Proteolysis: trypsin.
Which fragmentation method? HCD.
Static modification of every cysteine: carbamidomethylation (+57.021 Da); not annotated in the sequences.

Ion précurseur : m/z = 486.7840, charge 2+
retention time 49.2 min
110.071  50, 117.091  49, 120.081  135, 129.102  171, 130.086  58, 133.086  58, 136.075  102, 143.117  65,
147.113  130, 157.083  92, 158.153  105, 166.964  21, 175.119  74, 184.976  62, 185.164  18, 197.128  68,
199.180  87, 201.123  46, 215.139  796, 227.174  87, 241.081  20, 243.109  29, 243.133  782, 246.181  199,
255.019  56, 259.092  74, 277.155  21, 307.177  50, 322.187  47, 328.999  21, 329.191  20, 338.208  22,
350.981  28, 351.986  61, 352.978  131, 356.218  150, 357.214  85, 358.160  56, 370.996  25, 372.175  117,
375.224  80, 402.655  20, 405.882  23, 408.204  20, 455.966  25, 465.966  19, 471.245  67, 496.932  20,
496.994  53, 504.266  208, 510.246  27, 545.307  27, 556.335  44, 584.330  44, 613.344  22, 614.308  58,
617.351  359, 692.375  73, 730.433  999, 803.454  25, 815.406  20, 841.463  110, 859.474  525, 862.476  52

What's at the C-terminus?
K (lysine).

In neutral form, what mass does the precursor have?
Applying (m/z − 1.00728) × 2 yields 971.553 Da.

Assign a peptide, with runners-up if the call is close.
#1 IELLEEVK - 0.99

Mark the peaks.
* 129.102 = y1-H2O
* 130.086 = y1-NH3
* 147.113 = y1
* 199.180 = LL-CO internal
* 215.139 = a2
* 227.174 = LL internal
* 241.081 = EE-H2O internal
* 243.133 = b2
* 246.181 = y2
* 259.092 = EE internal
* 338.208 = b3-H2O
* 356.218 = b3
* 357.214 = y3-H2O
* 358.160 = EEV internal
* 372.175 = LEE internal
* 375.224 = y3
* 471.245 = LEEV internal
* 504.266 = y4
* 617.351 = y5
* 730.433 = y6
* 841.463 = y7-H2O
* 859.474 = y7

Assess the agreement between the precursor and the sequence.
Error -0.5 ppm vs. calculated m/z 486.7842.

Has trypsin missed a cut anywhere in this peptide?
No.